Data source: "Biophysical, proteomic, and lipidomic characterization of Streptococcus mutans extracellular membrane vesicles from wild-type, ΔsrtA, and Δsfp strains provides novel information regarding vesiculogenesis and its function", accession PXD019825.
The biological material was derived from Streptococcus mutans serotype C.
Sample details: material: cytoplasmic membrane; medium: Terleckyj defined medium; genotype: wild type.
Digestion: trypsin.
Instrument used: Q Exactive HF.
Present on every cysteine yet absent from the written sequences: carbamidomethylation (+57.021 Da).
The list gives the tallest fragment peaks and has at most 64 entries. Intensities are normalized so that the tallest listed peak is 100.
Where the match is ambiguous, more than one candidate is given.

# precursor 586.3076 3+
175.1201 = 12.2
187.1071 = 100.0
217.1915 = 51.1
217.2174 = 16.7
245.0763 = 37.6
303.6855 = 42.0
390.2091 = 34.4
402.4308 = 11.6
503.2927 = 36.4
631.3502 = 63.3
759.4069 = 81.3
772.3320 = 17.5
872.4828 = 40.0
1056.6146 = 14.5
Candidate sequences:
1) DVDEIEALLQQITNR (0.99)
PTMs: none | Molecular formula: C74H125N21O28 | Precursor mass error: +0.4 ppm | From protein: Transcriptional repressor NrdR (nrdR, Q8DS88) | Organism: Streptococcus mutans | Stretches of unproven order: D1-E6, T13-N14
Marked peaks:
y1 175.1201
y3 390.2091
y4 503.2927
y5 631.3502
y6 759.4069
y7 872.4828
y9 1056.6146
b7 772.3320
a2 187.1071
int(DE) 245.0763